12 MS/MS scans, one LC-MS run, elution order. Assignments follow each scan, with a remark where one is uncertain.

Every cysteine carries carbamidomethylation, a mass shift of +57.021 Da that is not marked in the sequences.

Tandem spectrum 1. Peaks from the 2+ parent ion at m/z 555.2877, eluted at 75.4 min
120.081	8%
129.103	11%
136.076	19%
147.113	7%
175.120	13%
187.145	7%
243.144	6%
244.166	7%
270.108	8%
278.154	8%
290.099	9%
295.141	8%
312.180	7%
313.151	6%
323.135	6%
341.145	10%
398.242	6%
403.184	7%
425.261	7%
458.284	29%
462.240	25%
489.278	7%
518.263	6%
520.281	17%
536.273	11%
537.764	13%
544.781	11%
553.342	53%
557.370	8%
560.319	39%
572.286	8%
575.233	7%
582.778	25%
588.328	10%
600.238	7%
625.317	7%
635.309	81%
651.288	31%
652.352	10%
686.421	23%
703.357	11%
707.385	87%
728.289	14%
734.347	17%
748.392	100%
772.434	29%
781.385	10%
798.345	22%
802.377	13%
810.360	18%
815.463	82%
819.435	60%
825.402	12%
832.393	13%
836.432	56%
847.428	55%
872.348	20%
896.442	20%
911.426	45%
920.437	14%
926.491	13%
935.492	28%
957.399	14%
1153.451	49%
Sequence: SSDLFAQVSR
Conf.: 0.85
Other contenders: anything else (prob. 0.15)
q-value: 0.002 | Order not fixed by the main ion series: Q7-S9
Fragment annotation:
120.081	8% imm F
129.103	11% ?
136.076	19% ?
147.113	7% ?
175.120	13% y1
187.145	7% ?
243.144	6% ?
244.166	7% ?
270.108	8% ?
278.154	8% ?
290.099	9% b3
295.141	8% ?
312.180	7% ?
313.151	6% ?
323.135	6% ?
341.145	10% ?
398.242	6% ?
403.184	7% b4
425.261	7% ?
458.284	29% ?
462.240	25% ?
489.278	7% y4
518.263	6% ?
520.281	17% ?
536.273	11% ?
537.764	13% ?
544.781	11% ?
553.342	53% ?
557.370	8% ?
560.319	39% y5
572.286	8% ?
575.233	7% ?
582.778	25% ?
588.328	10% ?
600.238	7% ?
625.317	7% ?
635.309	81% ?
651.288	31% ?
652.352	10% ?
686.421	23% ?
703.357	11% ?
707.385	87% y6
728.289	14% ?
734.347	17% ?
748.392	100% ?
772.434	29% ?
781.385	10% ?
798.345	22% ?
802.377	13% ?
810.360	18% ?
815.463	82% ?
819.435	60% ?
825.402	12% ?
832.393	13% ?
836.432	56% ?
847.428	55% ?
872.348	20% ?
896.442	20% ?
911.426	45% ?
920.437	14% ?
926.491	13% ?
935.492	28% y8
957.399	14% ?
1153.451	49% ?

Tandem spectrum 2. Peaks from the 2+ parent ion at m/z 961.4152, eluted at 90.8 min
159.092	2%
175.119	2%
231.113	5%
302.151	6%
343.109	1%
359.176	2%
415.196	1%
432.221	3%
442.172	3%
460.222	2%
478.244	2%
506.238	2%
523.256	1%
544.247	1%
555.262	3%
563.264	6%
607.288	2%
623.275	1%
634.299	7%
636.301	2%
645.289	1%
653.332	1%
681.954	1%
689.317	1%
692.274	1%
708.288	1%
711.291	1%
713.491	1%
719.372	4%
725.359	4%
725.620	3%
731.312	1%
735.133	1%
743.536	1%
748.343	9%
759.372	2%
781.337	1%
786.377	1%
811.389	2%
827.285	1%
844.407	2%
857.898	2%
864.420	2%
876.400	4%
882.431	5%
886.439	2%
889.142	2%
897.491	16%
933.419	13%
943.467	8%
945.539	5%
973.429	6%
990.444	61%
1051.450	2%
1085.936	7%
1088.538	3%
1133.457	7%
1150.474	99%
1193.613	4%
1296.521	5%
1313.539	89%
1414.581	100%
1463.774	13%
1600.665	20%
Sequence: unidentified
Part of the spectrum fits: FTAWTYCGGQNAMQER [z=2] - y1 175.119, y3 432.221, b4 506.238, y4 563.264, b5 607.288, y5 634.299, y6 748.343, y7 876.400, y8 933.419, y9 990.444, y10 1150.474, y11 1313.539, y12 1414.581, y13 1600.665

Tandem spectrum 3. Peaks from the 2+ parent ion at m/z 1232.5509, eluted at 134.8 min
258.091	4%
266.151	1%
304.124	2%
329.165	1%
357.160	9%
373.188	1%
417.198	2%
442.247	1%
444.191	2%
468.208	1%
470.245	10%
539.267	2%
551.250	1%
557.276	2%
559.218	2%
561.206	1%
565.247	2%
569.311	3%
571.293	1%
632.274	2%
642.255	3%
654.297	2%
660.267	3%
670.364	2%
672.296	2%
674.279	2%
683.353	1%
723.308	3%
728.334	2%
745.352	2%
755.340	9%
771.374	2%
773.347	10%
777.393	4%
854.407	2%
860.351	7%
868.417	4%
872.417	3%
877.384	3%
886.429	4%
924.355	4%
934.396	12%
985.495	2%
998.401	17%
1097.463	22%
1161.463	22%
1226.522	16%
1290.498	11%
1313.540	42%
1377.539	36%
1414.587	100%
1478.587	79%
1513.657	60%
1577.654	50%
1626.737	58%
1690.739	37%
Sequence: no confident match

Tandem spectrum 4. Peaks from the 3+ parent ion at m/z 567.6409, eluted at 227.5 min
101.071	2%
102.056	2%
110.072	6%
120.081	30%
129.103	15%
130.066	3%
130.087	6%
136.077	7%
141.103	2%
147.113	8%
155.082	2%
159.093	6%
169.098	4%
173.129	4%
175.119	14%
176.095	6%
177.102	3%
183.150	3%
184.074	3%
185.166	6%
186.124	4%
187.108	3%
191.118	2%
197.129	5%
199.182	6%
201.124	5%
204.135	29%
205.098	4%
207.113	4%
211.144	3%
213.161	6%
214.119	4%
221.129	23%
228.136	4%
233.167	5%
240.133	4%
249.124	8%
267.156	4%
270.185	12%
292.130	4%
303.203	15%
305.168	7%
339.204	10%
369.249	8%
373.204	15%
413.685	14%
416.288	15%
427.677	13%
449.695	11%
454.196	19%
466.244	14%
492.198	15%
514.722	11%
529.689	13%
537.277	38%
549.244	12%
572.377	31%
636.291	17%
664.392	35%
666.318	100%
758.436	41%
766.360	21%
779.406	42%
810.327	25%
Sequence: KLFGDLTFLEAYQR
Conf.: 0.65
Other contenders: anything else (prob. 0.35)
Fragment annotation:
101.071	2% imm Q
102.056	2% imm E
110.072	6% ?
120.081	30% imm F
129.103	15% ?
130.066	3% ?
130.087	6% ?
136.077	7% imm Y
141.103	2% ?
147.113	8% ?
155.082	2% ?
159.093	6% ?
169.098	4% ?
173.129	4% ?
175.119	14% y1
176.095	6% ?
177.102	3% ?
183.150	3% ?
184.074	3% ?
185.166	6% ?
186.124	4% b3-H2O(2+)
187.108	3% ?
191.118	2% ?
197.129	5% ?
199.182	6% ?
201.124	5% ?
204.135	29% ?
205.098	4% ?
207.113	4% ?
211.144	3% ?
213.161	6% ?
214.119	4% ?
221.129	23% ?
228.136	4% ?
233.167	5% ?
240.133	4% ?
249.124	8% ?
267.156	4% ?
270.185	12% ?
292.130	4% ?
303.203	15% ?
305.168	7% ?
339.204	10% ?
369.249	8% ?
373.204	15% ?
413.685	14% ?
416.288	15% ?
427.677	13% ?
449.695	11% ?
454.196	19% ?
466.244	14% y3
492.198	15% ?
514.722	11% ?
529.689	13% ?
537.277	38% y4
549.244	12% ?
572.377	31% ?
636.291	17% ?
664.392	35% ?
666.318	100% y5
758.436	41% ?
766.360	21% ?
779.406	42% y6
810.327	25% ?

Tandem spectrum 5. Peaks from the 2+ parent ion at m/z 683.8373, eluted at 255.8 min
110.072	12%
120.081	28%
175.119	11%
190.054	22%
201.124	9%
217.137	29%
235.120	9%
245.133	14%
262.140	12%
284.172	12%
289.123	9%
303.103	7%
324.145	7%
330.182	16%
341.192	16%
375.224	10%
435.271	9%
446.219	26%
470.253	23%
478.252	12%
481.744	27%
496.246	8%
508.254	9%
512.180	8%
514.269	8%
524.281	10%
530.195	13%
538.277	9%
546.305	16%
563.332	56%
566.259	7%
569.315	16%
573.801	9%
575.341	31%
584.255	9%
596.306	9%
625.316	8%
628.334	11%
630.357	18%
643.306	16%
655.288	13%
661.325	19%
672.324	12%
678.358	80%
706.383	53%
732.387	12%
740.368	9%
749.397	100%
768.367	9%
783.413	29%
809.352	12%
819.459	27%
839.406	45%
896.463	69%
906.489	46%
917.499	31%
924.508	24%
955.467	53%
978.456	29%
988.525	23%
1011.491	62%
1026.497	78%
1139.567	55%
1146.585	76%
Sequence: [Acetyl]-MEGTSLMSLIDK
Conf.: 0.90
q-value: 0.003 | Order not fixed by the main ion series: M1-E2, G3-T4, S8-L9, D11-K12
Fragment annotation:
110.072	12% ?
120.081	28% ?
175.119	11% ?
190.054	22% ?
201.124	9% ?
217.137	29% ?
235.120	9% ?
245.133	14% ?
262.140	12% y2
284.172	12% ?
289.123	9% ?
303.103	7% b2
324.145	7% ?
330.182	16% ?
341.192	16% ?
375.224	10% y3
435.271	9% ?
446.219	26% ?
470.253	23% ?
478.252	12% ?
481.744	27% ?
496.246	8% ?
508.254	9% ?
512.180	8% ?
514.269	8% ?
524.281	10% y10-NH3(2+)
530.195	13% b5-H2O
538.277	9% ?
546.305	16% ?
563.332	56% ?
566.259	7% ?
569.315	16% ?
573.801	9% ?
575.341	31% y5
584.255	9% ?
596.306	9% ?
625.316	8% ?
628.334	11% ?
630.357	18% ?
643.306	16% ?
655.288	13% ?
661.325	19% ?
672.324	12% ?
678.358	80% ?
706.383	53% y6
732.387	12% ?
740.368	9% ?
749.397	100% ?
768.367	9% ?
783.413	29% ?
809.352	12% ?
819.459	27% y7
839.406	45% ?
896.463	69% ?
906.489	46% y8
917.499	31% ?
924.508	24% ?
955.467	53% ?
978.456	29% ?
988.525	23% ?
1011.491	62% ?
1026.497	78% ?
1139.567	55% ?
1146.585	76% ?

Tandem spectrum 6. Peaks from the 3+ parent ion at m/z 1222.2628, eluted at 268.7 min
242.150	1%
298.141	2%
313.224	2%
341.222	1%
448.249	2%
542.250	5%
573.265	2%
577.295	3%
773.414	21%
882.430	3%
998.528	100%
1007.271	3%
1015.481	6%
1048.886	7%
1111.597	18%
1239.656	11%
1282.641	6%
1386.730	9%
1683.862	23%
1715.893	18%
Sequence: no reliable match

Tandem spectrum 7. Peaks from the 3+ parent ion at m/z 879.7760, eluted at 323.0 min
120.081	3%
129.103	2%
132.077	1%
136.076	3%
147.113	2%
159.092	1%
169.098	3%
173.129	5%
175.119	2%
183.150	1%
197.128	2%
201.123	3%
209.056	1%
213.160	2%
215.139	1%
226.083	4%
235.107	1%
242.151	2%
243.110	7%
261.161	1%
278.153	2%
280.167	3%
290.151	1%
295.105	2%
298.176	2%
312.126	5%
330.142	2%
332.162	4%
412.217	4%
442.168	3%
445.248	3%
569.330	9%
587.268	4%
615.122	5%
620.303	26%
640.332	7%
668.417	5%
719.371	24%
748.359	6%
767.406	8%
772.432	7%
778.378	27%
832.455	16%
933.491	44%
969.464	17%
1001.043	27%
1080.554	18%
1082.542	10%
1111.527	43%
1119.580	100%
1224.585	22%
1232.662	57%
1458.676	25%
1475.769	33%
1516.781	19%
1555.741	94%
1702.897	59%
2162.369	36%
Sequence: NQSFCPTVNLDKLWTLVSEQTR selected as M+1
Conf.: 0.90
Order not fixed by the main ion series: N1-Q2, C5-V8, N9-L10, D11-K12, S18-T21
Fragment annotation:
120.081	3% imm F
129.103	2% ?
132.077	1% ?
136.076	3% ?
147.113	2% ?
159.092	1% imm W
169.098	3% ?
173.129	5% internal-TV-CO
175.119	2% y1
183.150	1% ?
197.128	2% internal-TL-H2O
201.123	3% internal-TV
209.056	1% ?
213.160	2% internal-LV
215.139	1% internal-TL
226.083	4% b2-NH3
235.107	1% internal-SF
242.151	2% ?
243.110	7% b2
261.161	1% ?
278.153	2% ?
280.167	3% internal-PTV-H2O
290.151	1% ?
295.105	2% ?
298.176	2% internal-PTV
312.126	5% b3-H2O
330.142	2% b3
332.162	4% ?
412.217	4% internal-PTVN
442.168	3% ?
445.248	3% ?
569.330	9% ?
587.268	4% ?
615.122	5% ?
620.303	26% y5
640.332	7% internal-PTVNLD
668.417	5% ?
719.371	24% y6
748.359	6% ?
767.406	8% ?
772.432	7% ?
778.378	27% ?
832.455	16% y7
933.491	44% y8
969.464	17% ?
1001.043	27% ?
1080.554	18% y18(2+)
1082.542	10% ?
1111.527	43% ?
1119.580	100% y9
1224.585	22% ?
1232.662	57% y10
1458.676	25% ?
1475.769	33% y12
1516.781	19% ?
1555.741	94% ?
1702.897	59% y14
2162.369	36% ?

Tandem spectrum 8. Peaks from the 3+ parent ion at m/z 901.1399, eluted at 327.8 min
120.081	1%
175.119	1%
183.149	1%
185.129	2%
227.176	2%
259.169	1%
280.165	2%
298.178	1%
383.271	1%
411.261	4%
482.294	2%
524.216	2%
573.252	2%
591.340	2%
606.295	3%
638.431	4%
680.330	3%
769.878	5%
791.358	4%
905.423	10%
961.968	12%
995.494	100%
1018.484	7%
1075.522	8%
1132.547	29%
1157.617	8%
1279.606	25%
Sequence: IAAPSLLLLASDDAAFHPAFFSSPSR
Conf.: 0.90
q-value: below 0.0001 | Order not fixed by the main ion series: I1-A2, A3-L7, A10-A15, P18-F20, F21-S25
Fragment annotation:
120.081	1% imm F
175.119	1% y1
183.149	1% ?
185.129	2% b2
227.176	2% internal-LL
259.169	1% ?
280.165	2% internal-PSL-H2O
298.178	1% internal-PSL
383.271	1% ?
411.261	4% internal-PSLL
482.294	2% ?
524.216	2% ?
573.252	2% ?
591.340	2% ?
606.295	3% ?
638.431	4% ?
680.330	3% y6
769.878	5% ?
791.358	4% ?
905.423	10% y17(2+)
961.968	12% y18(2+)
995.494	100% y9
1018.484	7% y19(2+)
1075.522	8% ?
1132.547	29% y10
1157.617	8% ?
1279.606	25% y11

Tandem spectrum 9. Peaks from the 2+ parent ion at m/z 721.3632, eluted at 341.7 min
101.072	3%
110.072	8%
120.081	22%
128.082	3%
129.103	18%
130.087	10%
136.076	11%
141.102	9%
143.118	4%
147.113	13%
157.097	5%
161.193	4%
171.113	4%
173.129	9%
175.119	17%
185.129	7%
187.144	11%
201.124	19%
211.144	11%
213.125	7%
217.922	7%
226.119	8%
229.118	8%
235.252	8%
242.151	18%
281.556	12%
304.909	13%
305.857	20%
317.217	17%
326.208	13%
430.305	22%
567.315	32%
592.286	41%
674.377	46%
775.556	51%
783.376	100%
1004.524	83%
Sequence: no confident match

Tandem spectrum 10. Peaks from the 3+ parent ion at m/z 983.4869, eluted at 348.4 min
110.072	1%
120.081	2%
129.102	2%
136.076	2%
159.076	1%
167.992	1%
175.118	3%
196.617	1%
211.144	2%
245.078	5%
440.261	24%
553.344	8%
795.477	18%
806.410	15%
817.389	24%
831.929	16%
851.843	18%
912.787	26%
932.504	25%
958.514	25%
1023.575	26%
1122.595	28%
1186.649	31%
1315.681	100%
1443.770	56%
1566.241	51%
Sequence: SSDEEASSLEDELLKEYLDELLPAPR
Conf.: 0.90
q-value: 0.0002 | Protein match: Breast carcinoma amplified sequence protein 2 (BN1205_103480, V4YU10) | Protein's organism: Toxoplasma gondii | Order not fixed by the main ion series: S1-L14, L18-D19, E20-L21, P23-P25
Fragment annotation:
110.072	1% ?
120.081	2% ?
129.102	2% ?
136.076	2% imm Y
159.076	1% internal-AS
167.992	1% ?
175.118	3% y1
196.617	1% ?
211.144	2% internal-LP
245.078	5% internal-DE
440.261	24% y4
553.344	8% y5
795.477	18% y7
806.410	15% ?
817.389	24% b15(2+)
831.929	16% ?
851.843	18% ?
912.787	26% ?
932.504	25% ?
958.514	25% ?
1023.575	26% y9
1122.595	28% ?
1186.649	31% y10
1315.681	100% y11
1443.770	56% y12
1566.241	51% ?

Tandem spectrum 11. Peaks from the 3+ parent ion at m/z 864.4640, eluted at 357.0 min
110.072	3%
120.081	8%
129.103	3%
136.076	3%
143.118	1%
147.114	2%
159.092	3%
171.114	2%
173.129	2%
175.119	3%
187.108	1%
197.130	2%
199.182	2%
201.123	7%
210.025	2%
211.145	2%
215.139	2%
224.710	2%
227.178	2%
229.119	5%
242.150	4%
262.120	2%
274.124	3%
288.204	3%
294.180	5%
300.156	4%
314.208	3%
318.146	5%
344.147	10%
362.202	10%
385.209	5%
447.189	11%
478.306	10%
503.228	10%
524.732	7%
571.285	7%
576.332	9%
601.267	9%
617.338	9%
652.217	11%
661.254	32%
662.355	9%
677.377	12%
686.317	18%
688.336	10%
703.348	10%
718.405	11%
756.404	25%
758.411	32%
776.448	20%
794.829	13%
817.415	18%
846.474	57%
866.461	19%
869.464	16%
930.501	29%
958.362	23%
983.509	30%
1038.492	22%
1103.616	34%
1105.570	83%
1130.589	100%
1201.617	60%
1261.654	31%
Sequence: IGMSNISLLPFSDLQQAVTTISQK
Conf.: 0.90
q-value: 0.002 | Protein match: Dynamitin (BN1205_005250, B6KGT8) | Protein's organism: Toxoplasma gondii | Order not fixed by the main ion series: I1-G2, M3-N5, I6-S7, L8-L14, Q15-A17, T20-I21, S22-Q23
Fragment annotation:
110.072	3% ?
120.081	8% imm F
129.103	3% y1-H2O
136.076	3% ?
143.118	1% a2
147.114	2% y1
159.092	3% ?
171.114	2% b2
173.129	2% ?
175.119	3% ?
187.108	1% ?
197.130	2% ?
199.182	2% ?
201.123	7% ?
210.025	2% ?
211.145	2% ?
215.139	2% ?
224.710	2% ?
227.178	2% ?
229.119	5% ?
242.150	4% ?
262.120	2% ?
274.124	3% ?
288.204	3% ?
294.180	5% ?
300.156	4% ?
314.208	3% ?
318.146	5% ?
344.147	10% ?
362.202	10% y3
385.209	5% ?
447.189	11% ?
478.306	10% ?
503.228	10% b5
524.732	7% ?
571.285	7% ?
576.332	9% y5
601.267	9% ?
617.338	9% ?
652.217	11% ?
661.254	32% ?
662.355	9% ?
677.377	12% y6
686.317	18% b7-NH3
688.336	10% ?
703.348	10% b7
718.405	11% ?
756.404	25% ?
758.411	32% ?
776.448	20% y7
794.829	13% ?
817.415	18% ?
846.474	57% ?
866.461	19% ?
869.464	16% ?
930.501	29% ?
958.362	23% ?
983.509	30% ?
1038.492	22% ?
1103.616	34% y10
1105.570	83% ?
1130.589	100% ?
1201.617	60% ?
1261.654	31% ?

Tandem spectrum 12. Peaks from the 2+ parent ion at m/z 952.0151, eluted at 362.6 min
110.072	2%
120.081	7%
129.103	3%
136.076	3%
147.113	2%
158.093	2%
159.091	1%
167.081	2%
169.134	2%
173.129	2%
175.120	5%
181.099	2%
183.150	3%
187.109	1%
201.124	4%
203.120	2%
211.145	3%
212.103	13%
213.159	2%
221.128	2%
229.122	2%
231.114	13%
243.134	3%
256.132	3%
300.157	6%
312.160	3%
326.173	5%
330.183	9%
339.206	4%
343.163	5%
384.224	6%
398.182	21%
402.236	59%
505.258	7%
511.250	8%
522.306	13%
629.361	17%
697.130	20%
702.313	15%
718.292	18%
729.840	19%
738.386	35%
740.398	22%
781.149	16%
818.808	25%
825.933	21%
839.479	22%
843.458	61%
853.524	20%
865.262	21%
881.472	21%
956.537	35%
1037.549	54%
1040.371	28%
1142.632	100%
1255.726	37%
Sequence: no reliable match

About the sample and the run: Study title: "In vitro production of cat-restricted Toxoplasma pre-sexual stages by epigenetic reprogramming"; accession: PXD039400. Species listed for the study: Homo sapiens and Toxoplasma gondii RH. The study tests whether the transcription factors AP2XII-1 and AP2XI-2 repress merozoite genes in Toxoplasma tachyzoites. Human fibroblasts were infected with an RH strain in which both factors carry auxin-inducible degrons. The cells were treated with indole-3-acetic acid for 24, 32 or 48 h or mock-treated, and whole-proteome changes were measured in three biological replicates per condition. The sample: strain: RH AP2XII-1 mAID / AP2XI-2 mAID; material: infected human foreskin fibroblast cells; genotype: AP2XII-1 and AP2XI-2 conditional double knockdown (auxin-inducible degron); treatment: indole-3-acetic acid (AP2 depletion); time: 48 h; medium: DMEM with 10% fetal bovine serum. Digested with trypsin. Instrument for these spectra: Q Exactive HF.